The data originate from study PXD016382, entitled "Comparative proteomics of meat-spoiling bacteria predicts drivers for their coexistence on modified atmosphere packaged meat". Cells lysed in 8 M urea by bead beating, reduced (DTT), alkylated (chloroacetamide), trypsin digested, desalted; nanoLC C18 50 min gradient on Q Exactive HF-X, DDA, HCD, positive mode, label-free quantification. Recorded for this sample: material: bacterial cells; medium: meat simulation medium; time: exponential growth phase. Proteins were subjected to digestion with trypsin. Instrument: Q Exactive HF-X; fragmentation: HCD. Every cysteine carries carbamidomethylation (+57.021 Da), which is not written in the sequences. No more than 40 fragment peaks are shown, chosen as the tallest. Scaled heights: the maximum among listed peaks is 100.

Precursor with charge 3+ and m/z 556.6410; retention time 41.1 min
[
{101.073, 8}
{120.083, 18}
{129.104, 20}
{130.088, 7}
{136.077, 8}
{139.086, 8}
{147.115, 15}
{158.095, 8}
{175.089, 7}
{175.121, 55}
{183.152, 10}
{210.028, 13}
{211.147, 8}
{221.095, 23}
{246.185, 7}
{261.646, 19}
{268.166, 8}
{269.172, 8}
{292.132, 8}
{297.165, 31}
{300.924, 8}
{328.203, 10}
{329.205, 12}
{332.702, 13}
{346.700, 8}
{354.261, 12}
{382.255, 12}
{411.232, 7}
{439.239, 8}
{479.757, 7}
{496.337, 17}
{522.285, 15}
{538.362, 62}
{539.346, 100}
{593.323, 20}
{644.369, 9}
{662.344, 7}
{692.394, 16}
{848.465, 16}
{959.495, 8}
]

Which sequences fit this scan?
DRLHAVQGFSPDVVK - high

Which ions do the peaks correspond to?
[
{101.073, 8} immonium Q
{120.083, 18} immonium F
{129.104, 20} y1-H2O
{130.088, 7} y1-NH3
{136.077, 8} none
{139.086, 8} none
{147.115, 15} y1
{158.095, 8} none
{175.089, 7} none
{175.121, 55} none
{183.152, 10} none
{210.028, 13} none
{211.147, 8} none
{221.095, 23} none
{246.185, 7} y2
{261.646, 19} b4(2+)
{268.166, 8} none
{269.172, 8} none
{292.132, 8} internal GFS
{297.165, 31} b5(2+)
{300.924, 8} none
{328.203, 10} none
{329.205, 12} none
{332.702, 13} none
{346.700, 8} b6(2+)
{354.261, 12} none
{382.255, 12} none
{411.232, 7} internal PDVV
{439.239, 8} b8(2+)
{479.757, 7} y9-H2O(2+)
{496.337, 17} none
{522.285, 15} b4
{538.362, 62} none
{539.346, 100} none
{593.323, 20} b5
{644.369, 9} y6
{662.344, 7} none
{692.394, 16} b6
{848.465, 16} y8
{959.495, 8} y9-NH3
]

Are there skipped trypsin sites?
Cleavage was missed after R2, for a total of 1.

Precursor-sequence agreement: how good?
Theory gives m/z 556.6336; the error is then +13.2 ppm.

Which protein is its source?
DNA topoisomerase (MX635_06840, A0AAW8RD07, Carnobacterium divergens), residues 325 to 339 (shared; other genes: 1).

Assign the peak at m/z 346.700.
The ion observed at m/z 346.700 is b6(2+). It represents the first 6 residues (DRLHAV), charge 2+.